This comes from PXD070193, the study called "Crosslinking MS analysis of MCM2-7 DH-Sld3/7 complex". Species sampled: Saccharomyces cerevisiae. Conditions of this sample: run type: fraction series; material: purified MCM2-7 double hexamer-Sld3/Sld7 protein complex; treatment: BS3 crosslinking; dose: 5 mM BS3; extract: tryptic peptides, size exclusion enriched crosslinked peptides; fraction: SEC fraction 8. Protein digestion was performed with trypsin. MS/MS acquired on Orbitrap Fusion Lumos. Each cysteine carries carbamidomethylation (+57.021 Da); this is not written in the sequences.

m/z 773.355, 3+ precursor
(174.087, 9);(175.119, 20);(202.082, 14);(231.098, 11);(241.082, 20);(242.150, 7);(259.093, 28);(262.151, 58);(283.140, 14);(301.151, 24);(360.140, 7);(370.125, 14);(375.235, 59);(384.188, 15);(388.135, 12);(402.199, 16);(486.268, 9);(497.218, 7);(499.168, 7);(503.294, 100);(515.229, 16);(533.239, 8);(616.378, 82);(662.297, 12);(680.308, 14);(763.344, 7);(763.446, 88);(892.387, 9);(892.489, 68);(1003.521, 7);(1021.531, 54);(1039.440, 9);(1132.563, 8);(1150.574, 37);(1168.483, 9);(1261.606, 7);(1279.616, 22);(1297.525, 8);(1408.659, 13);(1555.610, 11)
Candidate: NSVTMFTEEEEEEFLQLSR
Estimated confidence: 99%
Mods: none
Molecular formula: C99H152N24O38S
Matched intensity: 99%
Source protein: Minichromosome maintenance protein 5 (MCM5, P29496)
Location: 344-362
Protein's organism: Saccharomyces cerevisiae
Measured neutral mass: 2317.043 Da
Fragment ions: 175.12 y1 +R, 262.15 y2 +S, 375.24 y3 +L, 503.29 y4 +Q, 616.38 y5 +L, 763.45 y6 +F, 892.49 y7 +E, 1021.53 y8 +E, 1150.57 y9 +E, 1279.62 y10 +E, 1408.66 y11 +E, 202.08 b2 +NS, 301.15 b3 +V, 402.20 b4 +T, 533.24 b5 +M, 680.31 b6 +F, 1039.44 b9 +TEE, 1168.48 b10 +E, 1297.53 b11 +E, 1555.61 b13 +EE, 486.27 y4-NH3, 1003.52 y8-H2O, 1132.56 y9-H2O, 1261.61 y10-H2O, 283.14 b3-H2O, 384.19 b4-H2O, 515.23 b5-H2O, 662.30 b6-H2O, 763.34 b7-H2O, 892.39 b8-H2O, 174.09 a2, 231.10 internal-TE, 241.08 internal-EE-H2O, 242.15 internal-LQ, 259.09 internal-EE, 360.14 internal-TEE, 370.13 internal-EEE-H2O, 388.14 internal-EEE